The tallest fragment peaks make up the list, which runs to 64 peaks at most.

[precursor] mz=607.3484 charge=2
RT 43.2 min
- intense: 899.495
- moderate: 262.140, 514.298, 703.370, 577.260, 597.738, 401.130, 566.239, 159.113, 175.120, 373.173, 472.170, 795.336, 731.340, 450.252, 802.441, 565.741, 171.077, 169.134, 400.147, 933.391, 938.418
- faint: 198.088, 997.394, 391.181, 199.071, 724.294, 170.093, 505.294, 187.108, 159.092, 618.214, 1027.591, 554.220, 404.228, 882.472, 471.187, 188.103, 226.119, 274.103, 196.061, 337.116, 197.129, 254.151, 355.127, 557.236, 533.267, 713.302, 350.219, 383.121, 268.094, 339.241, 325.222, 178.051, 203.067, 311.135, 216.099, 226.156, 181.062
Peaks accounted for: 899.495: y8, 514.298: y9++, 703.370: y6, 159.113: a2, 175.120: y1, 450.252: y8++, 802.441: y7, 169.134: internal PV-CO, 505.294: y9-H2O++, 187.108: b2, 1027.591: y9, 404.228: y3, 882.472: y8-NH3, 197.129: internal PV, 254.151: internal PVG, 533.267: y4, 325.222: internal VKP, 226.156: internal KP
Proposed sequence: SVKPVGIEQTR 99%
Mods: none | Share of listed intensity explained: 50% | Protein: type I site-specific deoxyribonuclease (hsdR, Q5LPW4) | Neutral mass: 1212.682 Da | Order not shown by the fragments: S1-V2, G6-I7, Q9-T10

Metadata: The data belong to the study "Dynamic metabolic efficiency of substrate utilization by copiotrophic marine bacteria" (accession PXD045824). The study's record names Alteromonas macleodii and Ruegeria pomeroyi DSS-3. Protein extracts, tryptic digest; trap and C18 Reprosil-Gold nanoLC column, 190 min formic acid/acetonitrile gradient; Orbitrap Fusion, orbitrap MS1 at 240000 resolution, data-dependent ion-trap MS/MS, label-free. Conditions of this sample: strain: DSS-3; material: cells; medium: acetate. Cleaved with trypsin. Spectra from Orbitrap Fusion.